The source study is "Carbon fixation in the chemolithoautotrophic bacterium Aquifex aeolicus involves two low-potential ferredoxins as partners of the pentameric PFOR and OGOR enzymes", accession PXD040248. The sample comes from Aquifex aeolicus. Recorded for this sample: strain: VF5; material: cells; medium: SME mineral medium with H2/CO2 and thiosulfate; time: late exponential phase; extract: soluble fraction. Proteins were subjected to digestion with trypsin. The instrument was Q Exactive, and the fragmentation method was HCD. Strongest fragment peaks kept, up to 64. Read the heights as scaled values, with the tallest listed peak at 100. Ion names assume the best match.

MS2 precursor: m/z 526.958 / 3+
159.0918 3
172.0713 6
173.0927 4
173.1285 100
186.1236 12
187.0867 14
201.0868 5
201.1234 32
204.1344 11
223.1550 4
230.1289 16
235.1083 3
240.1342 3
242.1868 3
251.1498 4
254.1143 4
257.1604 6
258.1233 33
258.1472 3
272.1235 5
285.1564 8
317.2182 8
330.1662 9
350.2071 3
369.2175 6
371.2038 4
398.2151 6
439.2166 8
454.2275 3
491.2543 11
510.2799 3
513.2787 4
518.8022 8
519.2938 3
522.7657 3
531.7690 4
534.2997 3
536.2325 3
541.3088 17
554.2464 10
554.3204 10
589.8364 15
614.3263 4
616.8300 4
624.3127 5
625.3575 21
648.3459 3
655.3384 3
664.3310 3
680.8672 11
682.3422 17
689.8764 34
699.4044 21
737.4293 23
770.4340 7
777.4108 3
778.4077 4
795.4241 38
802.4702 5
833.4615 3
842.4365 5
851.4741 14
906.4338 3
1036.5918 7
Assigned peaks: internal EA-CO at 173.09 | a2 at 173.13 | y2-H2O at 186.12 | internal EA at 201.09 | b2 at 201.12 | y2 at 204.13 | internal HI-CO at 223.16 | internal HI at 251.15 | internal EAA-H2O at 254.11 | internal AGK at 257.16 | internal EAA at 272.12 | y3 at 317.22 | b3 at 330.17 | y7++ at 369.22 | internal AGKN at 371.20 | b5-H2O at 454.23 | y10++ at 518.80 | internal PVSHI at 534.30 | y5 at 541.31 | y11++ at 554.32 | y12++ at 589.84 | y13++ at 625.36 | y14-H2O++ at 680.87 | y14++ at 689.88 | y7 at 737.43 | y8-H2O at 833.46 | b9 at 842.44 | y8 at 851.47 | y10 at 1036.59
Match: SLEAAAGKNPVSHIGK
Probability correct: 0.99
Modified residues: none
Theoretical neutral mass: 1577.8526 Da
Share of listed intensity explained: 59%
Bonds covered: 10 of 15
Protein match: Probable S-adenosylmethionine synthase (mat, O67275)
Organism: Aquifex aeolicus
Measured neutral mass: 1577.852 Da
Peptide ends: one end was not made by the enzyme